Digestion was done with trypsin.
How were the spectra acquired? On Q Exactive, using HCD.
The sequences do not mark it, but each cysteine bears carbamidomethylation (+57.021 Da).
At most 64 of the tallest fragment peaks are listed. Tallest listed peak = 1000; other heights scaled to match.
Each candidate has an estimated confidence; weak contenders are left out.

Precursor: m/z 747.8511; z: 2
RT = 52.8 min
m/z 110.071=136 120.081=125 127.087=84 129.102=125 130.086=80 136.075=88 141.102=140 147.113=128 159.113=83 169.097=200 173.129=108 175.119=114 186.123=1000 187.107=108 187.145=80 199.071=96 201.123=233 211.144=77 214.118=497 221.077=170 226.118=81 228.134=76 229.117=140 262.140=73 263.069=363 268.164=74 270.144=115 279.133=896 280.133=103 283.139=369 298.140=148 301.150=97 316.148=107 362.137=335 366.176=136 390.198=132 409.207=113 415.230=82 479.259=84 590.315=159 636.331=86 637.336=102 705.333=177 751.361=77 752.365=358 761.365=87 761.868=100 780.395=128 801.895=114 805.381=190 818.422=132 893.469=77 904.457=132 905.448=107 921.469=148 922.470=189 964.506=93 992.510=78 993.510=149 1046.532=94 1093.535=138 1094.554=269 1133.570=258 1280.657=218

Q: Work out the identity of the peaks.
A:
m/z 147.11: y1
m/z 390.20: y3
m/z 590.32: y5
m/z 705.33: y6
m/z 818.42: y7
m/z 1046.53: y9
m/z 1133.57: y10
m/z 263.07: b2
m/z 362.14: b3
m/z 129.10: y1-H2O
m/z 130.09: y1-NH3
m/z 199.07: b2-CH4SO
m/z 298.14: b3-CH4SO

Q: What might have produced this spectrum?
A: M[Oxidation]DVSDLLDSLNEK
Confidence: firm

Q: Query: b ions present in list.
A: b2 and b3.

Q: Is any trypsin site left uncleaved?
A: No, none.

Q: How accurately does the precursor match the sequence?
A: With a calculated m/z of 747.8532, the error comes to -2.9 ppm.

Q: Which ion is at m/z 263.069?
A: Peak m/z 263.069 -> b2: the first 2 residues (MD), charge 1+.